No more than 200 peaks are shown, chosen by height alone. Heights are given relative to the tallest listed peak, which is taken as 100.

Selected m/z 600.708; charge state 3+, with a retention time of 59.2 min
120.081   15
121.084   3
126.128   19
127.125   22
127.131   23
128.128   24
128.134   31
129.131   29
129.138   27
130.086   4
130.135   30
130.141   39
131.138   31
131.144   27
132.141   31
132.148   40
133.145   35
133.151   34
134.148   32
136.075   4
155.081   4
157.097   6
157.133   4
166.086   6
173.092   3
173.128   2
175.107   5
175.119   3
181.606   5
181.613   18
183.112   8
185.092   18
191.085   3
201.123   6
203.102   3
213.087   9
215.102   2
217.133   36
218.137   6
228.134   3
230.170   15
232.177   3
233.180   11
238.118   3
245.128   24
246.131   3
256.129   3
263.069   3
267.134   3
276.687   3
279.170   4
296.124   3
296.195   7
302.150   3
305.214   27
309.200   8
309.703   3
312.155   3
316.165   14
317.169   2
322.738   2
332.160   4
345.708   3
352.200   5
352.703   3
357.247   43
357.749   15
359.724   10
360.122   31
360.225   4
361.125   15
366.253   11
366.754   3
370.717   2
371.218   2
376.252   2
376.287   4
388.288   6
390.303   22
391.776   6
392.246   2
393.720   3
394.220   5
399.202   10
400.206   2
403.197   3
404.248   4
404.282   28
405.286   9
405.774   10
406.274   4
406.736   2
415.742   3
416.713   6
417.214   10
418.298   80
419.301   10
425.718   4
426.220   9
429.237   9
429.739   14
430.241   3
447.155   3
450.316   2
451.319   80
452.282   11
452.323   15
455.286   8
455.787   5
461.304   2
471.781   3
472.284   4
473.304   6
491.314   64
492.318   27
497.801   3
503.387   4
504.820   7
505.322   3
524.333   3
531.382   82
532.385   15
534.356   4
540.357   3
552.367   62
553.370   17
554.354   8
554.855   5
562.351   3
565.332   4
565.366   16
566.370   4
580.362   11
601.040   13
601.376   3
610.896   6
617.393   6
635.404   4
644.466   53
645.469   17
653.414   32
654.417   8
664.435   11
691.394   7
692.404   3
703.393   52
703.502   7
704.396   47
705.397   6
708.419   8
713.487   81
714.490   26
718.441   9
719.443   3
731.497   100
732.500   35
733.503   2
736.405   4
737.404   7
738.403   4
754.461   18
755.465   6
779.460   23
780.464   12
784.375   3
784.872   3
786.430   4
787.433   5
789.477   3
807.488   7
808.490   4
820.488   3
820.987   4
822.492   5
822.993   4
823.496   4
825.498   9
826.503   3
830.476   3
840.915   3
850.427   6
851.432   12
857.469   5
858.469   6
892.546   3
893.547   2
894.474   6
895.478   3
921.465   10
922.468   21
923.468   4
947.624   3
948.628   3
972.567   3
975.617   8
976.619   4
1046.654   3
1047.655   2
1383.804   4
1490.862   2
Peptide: (+304.21)-IILSPFATTTK(+304.21)
Certainty: very strong
Not ruled out: none close
Modifications: a TMTpro tag on the N-terminus and a TMTpro tag on K11; Theoretical neutral mass: 1799.1054 Da; Explained intensity: 61%; Cleavages seen: 10 of 10; Source protein: SH3 domain-binding protein 4 (SH3BP4, Q9P0V3); Measured neutral mass: 1799.102 Da; Order taken from the database: none
Assigned peaks:
| m/z | ion |
|---|---|
| 120.081 | F immonium |
| 121.084 | F immonium isotope |
| 126.128 | reporter ion |
| 127.125 | reporter ion |
| 127.131 | reporter ion |
| 128.128 | reporter ion |
| 128.134 | reporter ion |
| 129.131 | reporter ion |
| 129.138 | reporter ion |
| 130.135 | reporter ion |
| 130.141 | reporter ion |
| 131.138 | reporter ion |
| 131.144 | reporter ion |
| 132.141 | reporter ion |
| 132.148 | reporter ion |
| 133.145 | reporter ion |
| 133.151 | reporter ion |
| 134.148 | reporter ion |
| 155.081 | int(AT-H2O) |
| 157.097 | int(SP-CO) |
| 173.092 | int(AT) |
| 173.128 | int(LS-CO) |
| 175.107 | int(TT-CO) |
| 183.112 | int(LS-H2O) |
| 185.092 | int(SP) |
| 201.123 | int(LS) |
| 203.102 | int(TT) |
| 217.133 | int(PF-CO) |
| 218.137 | int(PF-CO) isotope |
| 245.128 | int(PF) |
| 246.131 | int(PF) isotope |
| 276.687 | y2++ |
| 305.214 | cleaved tag |
| 316.165 | int(PFA) |
| 317.169 | int(PFA) isotope |
| 332.160 | int(SPF) |
| 390.303 | a1 |
| 403.197 | int(SPFA) |
| 404.248 | y5-H2O++ |
| 417.214 | int(PFAT) |
| 418.298 | b1 |
| 419.301 | b1 isotope |
| 451.319 | y1 |
| 452.323 | y1 isotope |
| 503.387 | a2 |
| 531.382 | b2 |
| 532.385 | b2 isotope |
| 534.356 | y2-H2O |
| 552.367 | y2 |
| 553.370 | y2 isotope |
| 635.404 | y3-H2O |
| 644.466 | b3 |
| 645.469 | b3 isotope |
| 653.414 | y3 |
| 654.417 | y3 isotope |
| 703.502 | a4 |
| 713.487 | b4-H2O |
| 714.490 | b4-H2O isotope |
| 731.497 | b4 |
| 732.500 | b4 isotope |
| 733.503 | b4 2nd isotope |
| 754.461 | y4 |
| 755.465 | y4 isotope |
| 807.488 | y5-H2O |
| 808.490 | y5-H2O isotope |
| 825.498 | y5 |
| 826.503 | y5 isotope |
| 947.624 | a6 |
| 948.628 | a6 isotope |
| 972.567 | y6 |
| 975.617 | b6 |
| 976.619 | b6 isotope |
| 1046.654 | b7 |
| 1047.655 | b7 isotope |
Probable co-eluting peptide: (+304.21)-FIVDLTVQEK(+304.21)/3 at m/z 600.70, with b2 565.366, y2 580.362, b3 664.435, y3 708.419, b4 779.460, b5 892.546

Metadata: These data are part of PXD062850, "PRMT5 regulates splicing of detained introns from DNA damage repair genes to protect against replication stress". The specimen is from Homo sapiens. Sample conditions: material: Merkel cell carcinoma cells. Proteolytic enzyme: trypsin. Fragmentation: HCD; instrument: Orbitrap Eclipse.